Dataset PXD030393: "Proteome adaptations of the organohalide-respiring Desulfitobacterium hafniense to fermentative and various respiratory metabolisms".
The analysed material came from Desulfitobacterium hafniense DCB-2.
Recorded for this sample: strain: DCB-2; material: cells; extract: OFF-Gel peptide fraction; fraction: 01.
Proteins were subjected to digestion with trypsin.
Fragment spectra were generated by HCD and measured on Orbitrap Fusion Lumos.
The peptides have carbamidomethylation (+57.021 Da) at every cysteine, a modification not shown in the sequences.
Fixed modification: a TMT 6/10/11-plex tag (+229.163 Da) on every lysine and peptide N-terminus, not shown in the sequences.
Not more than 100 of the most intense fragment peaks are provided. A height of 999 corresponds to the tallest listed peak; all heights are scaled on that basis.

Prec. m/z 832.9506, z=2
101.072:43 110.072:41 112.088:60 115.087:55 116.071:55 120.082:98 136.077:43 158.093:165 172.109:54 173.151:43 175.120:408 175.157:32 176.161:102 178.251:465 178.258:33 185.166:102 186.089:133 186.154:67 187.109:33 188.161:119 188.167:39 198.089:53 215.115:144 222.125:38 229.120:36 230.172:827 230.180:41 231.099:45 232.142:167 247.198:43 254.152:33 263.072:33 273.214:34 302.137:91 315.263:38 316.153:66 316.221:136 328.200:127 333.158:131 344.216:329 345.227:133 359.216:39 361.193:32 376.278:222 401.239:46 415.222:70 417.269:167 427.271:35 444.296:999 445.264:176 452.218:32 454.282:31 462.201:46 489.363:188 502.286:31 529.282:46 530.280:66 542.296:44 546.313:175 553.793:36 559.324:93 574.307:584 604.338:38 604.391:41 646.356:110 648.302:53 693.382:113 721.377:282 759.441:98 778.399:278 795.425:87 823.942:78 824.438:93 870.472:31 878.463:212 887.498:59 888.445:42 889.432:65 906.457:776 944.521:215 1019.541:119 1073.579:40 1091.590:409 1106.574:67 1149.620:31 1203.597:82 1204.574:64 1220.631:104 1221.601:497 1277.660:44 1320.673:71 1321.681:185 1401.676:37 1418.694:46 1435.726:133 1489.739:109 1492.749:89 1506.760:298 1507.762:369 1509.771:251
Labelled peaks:
y4: 444.296
tag ion: 230.172
b6: 906.457
b3: 574.307
b9: 1221.601
y10: 1091.590
y1: 175.120
b1: 344.216
b4: 721.377
b5: 778.399
y9: 944.521
a6: 878.463
y12: 1321.681
b2: 445.264
a3: 546.313
y2: 232.142
a2: 417.269
y1-NH3: 158.093
y2-NH3: 215.115
a1: 316.221
y3: 345.227
int(GQ): 186.089
int(FGQ): 333.158
y3-NH3: 328.200
b7: 1019.541
a4: 693.382
y6: 646.356
y11: 1220.631
immonium F: 120.082
y7: 759.441
y5: 559.324
p-NH3^2: 824.438
int(SDV): 302.137
b9-H2O: 1203.597
p-H2O^2: 823.942
b10: 1320.673
int(ISDV): 415.222
b8: 1106.574
int(ISD): 316.153
b6-NH3: 889.432
b9-NH3: 1204.574
immonium R-NH3: 112.088
y8: 887.498
int(EFGQ): 462.201
int(TE): 231.099
y5-NH3: 542.296
immonium Q: 101.072
b6-H2O: 888.445
y10-H2O: 1073.579
y4-NH3: 427.271
y8-NH3: 870.472
Candidate: NTEFGQISDVIGR - confident, 99%
Molecular formula: C69[13C]4H118N19[15N]O24
Error: +8.0 ppm
Backbone bonds with an ion: 12 of 12
Protein: DNA mismatch repair protein MutL (mutL, B8FWE6)
Position in protein: 166-178
Protein's organism: Desulfitobacterium hafniense
Measured neutral mass: 1663.887 Da